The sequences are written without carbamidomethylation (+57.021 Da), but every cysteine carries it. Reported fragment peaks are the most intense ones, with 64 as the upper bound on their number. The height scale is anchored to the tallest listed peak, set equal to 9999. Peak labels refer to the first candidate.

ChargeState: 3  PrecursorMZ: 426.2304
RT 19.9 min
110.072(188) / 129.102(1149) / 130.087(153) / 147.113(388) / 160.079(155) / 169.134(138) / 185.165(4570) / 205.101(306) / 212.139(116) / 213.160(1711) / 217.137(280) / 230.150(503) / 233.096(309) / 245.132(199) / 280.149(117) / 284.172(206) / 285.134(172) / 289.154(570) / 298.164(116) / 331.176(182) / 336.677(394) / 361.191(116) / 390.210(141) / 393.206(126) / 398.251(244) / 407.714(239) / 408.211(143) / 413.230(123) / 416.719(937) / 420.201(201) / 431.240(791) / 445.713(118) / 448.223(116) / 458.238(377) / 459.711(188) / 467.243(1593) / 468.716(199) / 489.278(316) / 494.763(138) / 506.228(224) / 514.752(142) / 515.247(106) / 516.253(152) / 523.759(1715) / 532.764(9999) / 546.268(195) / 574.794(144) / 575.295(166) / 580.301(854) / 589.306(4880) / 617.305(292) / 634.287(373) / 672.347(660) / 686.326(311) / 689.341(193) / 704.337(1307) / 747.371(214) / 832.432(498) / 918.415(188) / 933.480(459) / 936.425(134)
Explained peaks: [(532.764, "y9++"), (589.306, "y10++"), (185.165, "a2"), (523.759, "y9-H2O++"), (213.160, "b2"), (467.243, "y8++"), (704.337, "y6"), (129.102, "y1-H2O"), (416.719, "y7++"), (580.301, "y10-H2O++"), (431.240, "y3"), (230.150, "internal TK"), (832.432, "y7"), (933.480, "y8"), (147.113, "y1"), (458.238, "y8-H2O++"), (686.326, "y6-H2O"), (233.096, "internal MT"), (205.101, "internal MT-CO"), (617.305, "y5"), (217.137, "internal LM-CO"), (407.714, "y7-H2O++"), (284.172, "y2"), (245.132, "internal LM"), (546.268, "y4"), (110.072, "imm. H"), (285.134, "internal FH"), (130.087, "y1-NH3"), (408.211, "y7-NH3++"), (393.206, "y10+++"), (413.230, "y3-H2O"), (448.223, "internal MTKS"), (212.139, "internal TK-H2O"), (361.191, "internal MTK")]
Best hit: VLMTKSADFHK
Confidence: almost certain, 99%
Calculated mass: 1275.6645 Da | Error: +3.8 ppm | Matched intensity: 86%

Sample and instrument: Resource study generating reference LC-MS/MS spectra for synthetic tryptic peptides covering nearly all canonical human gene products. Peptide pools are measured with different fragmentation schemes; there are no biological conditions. The peptide ions were fragmented by HCD. Source: synthetic peptides.